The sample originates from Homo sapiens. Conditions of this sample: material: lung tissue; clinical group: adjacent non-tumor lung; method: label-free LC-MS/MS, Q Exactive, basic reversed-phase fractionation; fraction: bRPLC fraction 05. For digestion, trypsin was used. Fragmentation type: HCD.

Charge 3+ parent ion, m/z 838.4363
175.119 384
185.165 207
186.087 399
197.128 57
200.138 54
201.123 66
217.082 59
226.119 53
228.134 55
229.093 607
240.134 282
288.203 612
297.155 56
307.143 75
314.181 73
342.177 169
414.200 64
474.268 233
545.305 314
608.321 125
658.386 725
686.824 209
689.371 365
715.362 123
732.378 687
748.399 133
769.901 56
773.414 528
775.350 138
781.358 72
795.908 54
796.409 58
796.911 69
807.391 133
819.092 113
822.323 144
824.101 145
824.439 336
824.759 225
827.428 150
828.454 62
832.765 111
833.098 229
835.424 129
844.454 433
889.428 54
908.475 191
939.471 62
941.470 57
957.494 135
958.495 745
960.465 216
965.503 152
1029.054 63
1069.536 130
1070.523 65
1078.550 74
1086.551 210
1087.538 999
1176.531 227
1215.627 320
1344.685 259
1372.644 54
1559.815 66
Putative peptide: [+43.0058]-ANLDKNKQTLEKENADLAGELR
Assignment confidence: 99%
Also possible: none
Elemental formula: C104H177N33O39
Mass error: -0.4 ppm
Intensity explained: 62%
Cleavages seen: 15 of 21
Protein match: Myosin-11 (MYH11, P35749)
Protein positions: 1220-1241
Organism: Homo sapiens
Precursor neutral mass: 2512.287 Da
Peaks accounted for: 175.119 y1 | 186.087 int. NA | 200.138 int. NL-CO | 228.134 int. NL | 229.093 b2 | 288.203 y2 | 314.181 a3 | 342.177 b3 | 414.200 int. NADL | 474.268 y4 | 545.305 y5 | 608.321 y11 2+ | 658.386 y6 | 769.901 b13-NH3 2+ | 773.414 y7 | 827.428 b7 | 832.765 precursor-NH3 3+ | 833.098 precursor-NH3 3+ iso1 | 835.424 b14 2+ | 844.454 y8 | 941.470 y9-NH3 | 958.495 y9 | 1029.054 y18 2+ | 1069.536 y10-H2O | 1070.523 y10-NH3 | 1086.551 y19 2+ | 1087.538 y10 | 1215.627 y11 | 1344.685 y12